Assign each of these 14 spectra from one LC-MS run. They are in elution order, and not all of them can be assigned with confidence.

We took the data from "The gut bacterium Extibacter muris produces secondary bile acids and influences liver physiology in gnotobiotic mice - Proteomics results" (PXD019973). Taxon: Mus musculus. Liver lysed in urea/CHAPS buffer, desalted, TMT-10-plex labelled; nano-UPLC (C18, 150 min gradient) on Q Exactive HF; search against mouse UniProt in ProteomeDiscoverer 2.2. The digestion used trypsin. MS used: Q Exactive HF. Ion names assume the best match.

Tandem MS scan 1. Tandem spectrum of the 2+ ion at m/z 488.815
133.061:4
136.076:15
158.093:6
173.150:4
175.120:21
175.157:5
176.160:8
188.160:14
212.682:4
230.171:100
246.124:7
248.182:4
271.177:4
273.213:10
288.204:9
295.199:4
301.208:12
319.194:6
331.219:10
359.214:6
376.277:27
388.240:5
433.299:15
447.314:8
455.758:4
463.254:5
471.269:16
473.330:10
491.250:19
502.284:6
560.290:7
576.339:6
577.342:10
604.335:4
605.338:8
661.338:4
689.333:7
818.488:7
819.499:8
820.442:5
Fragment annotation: 175.120 y1, 288.204 y2, 301.208 b1, 158.093 y1-NH3, 271.177 y2-NH3, 273.213 a1, 230.171 tag ion
Rank 1: (+229.16)-AAAFVLR
P(correct): 0.15
Alternatives: (+229.16)-AFVAALR [0.15]
The evidence is split between these peptides.

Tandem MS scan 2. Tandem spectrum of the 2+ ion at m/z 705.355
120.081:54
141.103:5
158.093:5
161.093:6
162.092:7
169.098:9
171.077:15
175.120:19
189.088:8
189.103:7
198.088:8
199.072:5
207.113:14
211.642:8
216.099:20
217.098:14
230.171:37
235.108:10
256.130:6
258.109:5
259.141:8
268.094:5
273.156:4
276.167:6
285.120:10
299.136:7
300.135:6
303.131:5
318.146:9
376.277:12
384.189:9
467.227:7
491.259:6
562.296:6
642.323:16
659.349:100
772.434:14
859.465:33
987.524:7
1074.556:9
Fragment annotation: -
Rank 1: not identified

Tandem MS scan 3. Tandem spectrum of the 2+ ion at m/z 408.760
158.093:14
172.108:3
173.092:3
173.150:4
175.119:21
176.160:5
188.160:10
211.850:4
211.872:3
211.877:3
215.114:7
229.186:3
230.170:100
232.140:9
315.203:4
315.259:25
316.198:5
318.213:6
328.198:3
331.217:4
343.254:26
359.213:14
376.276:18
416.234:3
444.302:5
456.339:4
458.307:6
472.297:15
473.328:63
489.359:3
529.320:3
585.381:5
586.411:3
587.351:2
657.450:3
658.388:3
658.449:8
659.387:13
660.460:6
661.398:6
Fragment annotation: -
Rank 1: no peptide assigned

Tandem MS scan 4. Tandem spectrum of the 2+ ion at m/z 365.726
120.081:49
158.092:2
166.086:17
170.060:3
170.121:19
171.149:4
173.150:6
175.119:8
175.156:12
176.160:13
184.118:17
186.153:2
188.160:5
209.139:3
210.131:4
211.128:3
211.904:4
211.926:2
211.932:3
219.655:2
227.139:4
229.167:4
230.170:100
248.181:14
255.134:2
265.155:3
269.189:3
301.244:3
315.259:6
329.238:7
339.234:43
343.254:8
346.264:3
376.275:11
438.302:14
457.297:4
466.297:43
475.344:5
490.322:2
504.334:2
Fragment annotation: -
Rank 1: unassigned

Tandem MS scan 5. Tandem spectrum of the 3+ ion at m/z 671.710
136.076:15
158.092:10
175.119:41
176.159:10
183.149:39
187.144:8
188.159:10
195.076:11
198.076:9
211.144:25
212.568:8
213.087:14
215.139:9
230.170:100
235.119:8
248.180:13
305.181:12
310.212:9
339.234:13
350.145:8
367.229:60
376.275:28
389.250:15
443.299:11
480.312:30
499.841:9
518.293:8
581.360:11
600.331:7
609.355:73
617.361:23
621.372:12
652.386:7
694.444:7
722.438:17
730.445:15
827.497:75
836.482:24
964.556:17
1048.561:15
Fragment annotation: -
Rank 1: no confident match

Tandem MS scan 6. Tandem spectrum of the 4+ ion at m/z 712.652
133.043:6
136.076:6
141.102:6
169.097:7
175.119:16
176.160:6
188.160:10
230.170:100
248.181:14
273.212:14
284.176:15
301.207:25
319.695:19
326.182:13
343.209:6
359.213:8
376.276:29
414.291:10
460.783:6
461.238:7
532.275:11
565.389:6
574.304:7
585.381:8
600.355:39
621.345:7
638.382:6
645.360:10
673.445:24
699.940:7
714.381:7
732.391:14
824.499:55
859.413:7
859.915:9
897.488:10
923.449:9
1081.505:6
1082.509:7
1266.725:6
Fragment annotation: -
Rank 1: unassigned

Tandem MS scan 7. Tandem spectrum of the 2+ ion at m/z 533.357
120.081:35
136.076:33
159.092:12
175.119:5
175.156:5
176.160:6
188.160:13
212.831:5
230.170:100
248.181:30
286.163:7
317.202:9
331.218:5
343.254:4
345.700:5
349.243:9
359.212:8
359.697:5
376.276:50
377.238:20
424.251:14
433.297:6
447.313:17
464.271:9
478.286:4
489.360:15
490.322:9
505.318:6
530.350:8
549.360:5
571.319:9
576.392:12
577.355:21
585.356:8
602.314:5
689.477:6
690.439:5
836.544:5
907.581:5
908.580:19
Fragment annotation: -
Rank 1: none found

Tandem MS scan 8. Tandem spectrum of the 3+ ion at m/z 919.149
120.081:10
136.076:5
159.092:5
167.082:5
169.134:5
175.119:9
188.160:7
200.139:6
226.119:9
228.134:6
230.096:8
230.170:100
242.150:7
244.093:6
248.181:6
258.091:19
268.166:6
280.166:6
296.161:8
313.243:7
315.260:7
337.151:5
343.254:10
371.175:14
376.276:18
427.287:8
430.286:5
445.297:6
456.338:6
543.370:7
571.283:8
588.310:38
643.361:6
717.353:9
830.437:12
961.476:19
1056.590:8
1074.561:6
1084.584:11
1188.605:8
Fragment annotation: -
Rank 1: none found

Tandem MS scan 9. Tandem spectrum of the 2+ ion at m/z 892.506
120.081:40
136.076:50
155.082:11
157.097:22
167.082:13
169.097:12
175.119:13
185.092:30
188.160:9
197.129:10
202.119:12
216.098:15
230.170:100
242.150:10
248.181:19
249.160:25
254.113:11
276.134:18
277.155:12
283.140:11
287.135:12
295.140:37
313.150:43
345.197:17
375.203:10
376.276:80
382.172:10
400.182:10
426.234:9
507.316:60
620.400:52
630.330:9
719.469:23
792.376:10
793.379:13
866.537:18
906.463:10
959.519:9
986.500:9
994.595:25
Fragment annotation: -
Rank 1: no reliable match

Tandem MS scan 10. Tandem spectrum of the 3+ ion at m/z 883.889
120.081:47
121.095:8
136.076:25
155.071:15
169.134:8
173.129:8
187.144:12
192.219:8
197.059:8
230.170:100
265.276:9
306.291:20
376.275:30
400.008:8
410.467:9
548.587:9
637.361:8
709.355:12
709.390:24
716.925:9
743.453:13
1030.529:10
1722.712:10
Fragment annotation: -
Rank 1: no peptide assigned

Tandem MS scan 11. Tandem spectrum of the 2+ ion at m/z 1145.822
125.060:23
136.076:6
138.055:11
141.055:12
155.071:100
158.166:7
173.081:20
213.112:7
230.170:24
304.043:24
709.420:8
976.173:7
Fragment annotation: -
Rank 1: unidentified

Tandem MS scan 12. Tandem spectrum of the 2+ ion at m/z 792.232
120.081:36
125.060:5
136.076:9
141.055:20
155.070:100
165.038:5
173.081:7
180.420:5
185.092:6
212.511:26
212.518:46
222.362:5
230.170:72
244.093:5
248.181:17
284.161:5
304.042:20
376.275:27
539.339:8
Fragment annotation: -
Rank 1: none found

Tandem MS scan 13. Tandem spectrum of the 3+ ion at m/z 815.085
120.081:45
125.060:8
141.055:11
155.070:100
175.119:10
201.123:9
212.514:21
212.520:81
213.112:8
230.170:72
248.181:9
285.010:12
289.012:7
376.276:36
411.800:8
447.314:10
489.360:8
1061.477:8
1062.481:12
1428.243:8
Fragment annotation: -
Rank 1: no confident match

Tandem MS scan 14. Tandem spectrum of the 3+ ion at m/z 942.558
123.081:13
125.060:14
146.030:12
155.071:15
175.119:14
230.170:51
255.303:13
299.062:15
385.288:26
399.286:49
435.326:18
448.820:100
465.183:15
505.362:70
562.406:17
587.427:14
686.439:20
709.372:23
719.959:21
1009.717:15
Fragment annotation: -
Rank 1: unidentified